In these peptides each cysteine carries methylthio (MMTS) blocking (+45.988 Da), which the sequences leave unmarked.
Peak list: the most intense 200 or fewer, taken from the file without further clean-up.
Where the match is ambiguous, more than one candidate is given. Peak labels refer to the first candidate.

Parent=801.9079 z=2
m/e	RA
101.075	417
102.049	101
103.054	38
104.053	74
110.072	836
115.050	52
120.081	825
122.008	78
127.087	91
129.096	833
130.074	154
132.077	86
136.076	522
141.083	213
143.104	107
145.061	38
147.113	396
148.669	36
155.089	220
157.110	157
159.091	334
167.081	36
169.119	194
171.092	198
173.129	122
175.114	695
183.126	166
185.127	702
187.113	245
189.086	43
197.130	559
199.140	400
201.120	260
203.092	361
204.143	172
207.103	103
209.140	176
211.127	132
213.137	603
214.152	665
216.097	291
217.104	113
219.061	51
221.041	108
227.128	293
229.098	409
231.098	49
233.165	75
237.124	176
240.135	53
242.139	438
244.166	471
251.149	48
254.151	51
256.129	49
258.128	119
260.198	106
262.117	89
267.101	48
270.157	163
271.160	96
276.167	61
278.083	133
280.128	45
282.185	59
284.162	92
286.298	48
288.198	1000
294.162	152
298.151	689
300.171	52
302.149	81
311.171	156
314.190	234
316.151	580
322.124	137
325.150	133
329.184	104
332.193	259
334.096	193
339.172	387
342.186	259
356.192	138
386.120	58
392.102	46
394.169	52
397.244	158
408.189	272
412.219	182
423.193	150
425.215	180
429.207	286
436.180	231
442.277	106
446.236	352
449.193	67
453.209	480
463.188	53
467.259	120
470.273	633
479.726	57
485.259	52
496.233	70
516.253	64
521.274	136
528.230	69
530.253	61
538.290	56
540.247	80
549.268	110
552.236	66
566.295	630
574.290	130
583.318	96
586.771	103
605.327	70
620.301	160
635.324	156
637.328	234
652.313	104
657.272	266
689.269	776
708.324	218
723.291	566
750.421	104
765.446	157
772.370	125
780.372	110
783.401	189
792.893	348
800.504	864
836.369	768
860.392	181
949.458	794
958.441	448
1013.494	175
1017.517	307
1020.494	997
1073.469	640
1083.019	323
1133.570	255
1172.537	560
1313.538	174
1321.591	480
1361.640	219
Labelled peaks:
y1 +K 147.11
y3 +QG 332.19
y4 +N 446.24
y5 +Q 574.29
y6 +C 723.29
y7 +L 836.37
y8 +L 949.46
y9 +A 1020.49
y10 +L 1133.57
y12 +NN 1361.64
b3 +QLN 356.19
b5 +NL 583.32
y4-NH3 429.21
b3-NH3 339.17
b4-NH3 453.21
b5-NH3 566.30
b6-NH3 637.33
b7-NH3 750.42
a2 214.15
parent-H2O(2+) 792.89
CQN internal 392.10
Peptide call: QLNNLALLCQNQGK [0.99]
PTMs: only the fixed ones
Chemical formula: C66H115N21O21S2
Monoisotopic mass: 1601.8018 Da
Mass error: -0.3 ppm
Share of listed intensity explained: 23%
Neutral mass: 1601.801 Da

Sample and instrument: The analysed material came from Gallus gallus. Experimental condition: strain: specific-pathogen-free White Leghorn; material: spleen; time: 4 days post-infection. Peptides were generated by digestion with trypsin. The mass spectrometer was Q Exactive.